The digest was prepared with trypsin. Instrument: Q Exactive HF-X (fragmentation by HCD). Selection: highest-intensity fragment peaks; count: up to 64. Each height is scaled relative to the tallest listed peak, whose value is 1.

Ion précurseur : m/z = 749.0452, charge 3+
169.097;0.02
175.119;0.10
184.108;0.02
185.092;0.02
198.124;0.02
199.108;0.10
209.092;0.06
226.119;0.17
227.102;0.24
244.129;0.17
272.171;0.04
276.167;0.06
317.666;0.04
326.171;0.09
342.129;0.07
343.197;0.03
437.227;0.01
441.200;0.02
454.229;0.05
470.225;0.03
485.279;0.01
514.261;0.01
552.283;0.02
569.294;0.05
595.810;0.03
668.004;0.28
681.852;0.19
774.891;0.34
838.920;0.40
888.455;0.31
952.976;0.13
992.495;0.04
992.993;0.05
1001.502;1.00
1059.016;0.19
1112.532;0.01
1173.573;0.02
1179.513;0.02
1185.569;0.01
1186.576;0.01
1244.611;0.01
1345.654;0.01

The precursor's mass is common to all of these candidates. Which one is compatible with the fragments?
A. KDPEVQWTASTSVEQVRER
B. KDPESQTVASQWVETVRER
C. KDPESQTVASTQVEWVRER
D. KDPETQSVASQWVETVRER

Answer: A
How many b and y ions match? 12 for A, 7 for B, 7 for C and 7 for D.

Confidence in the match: near certain, 99%
Annotated peaks:
| m/z | ion |
|---|---|
| 175.119 | y1 |
| 595.810 | y10²⁺ |
| 681.852 | y12²⁺ |
| 774.891 | y13²⁺ |
| 838.920 | y14²⁺ |
| 888.455 | y15²⁺ |
| 952.976 | y16²⁺ |
| 1001.502 | y17²⁺ |
| 668.004 | y17³⁺ |
| 1059.016 | y18²⁺ |
| 244.129 | b2 |
| 470.225 | b4 |
| 569.294 | b5 |
| 992.495 | y17-H2O²⁺ |
| 992.993 | y17-NH3²⁺ |
| 226.119 | b2-H2O |
| 227.102 | b2-NH3 |
| 326.171 | internal PEV |
| 342.129 | internal DPE |
| 441.200 | internal DPEV |
| 454.229 | internal PEVQ |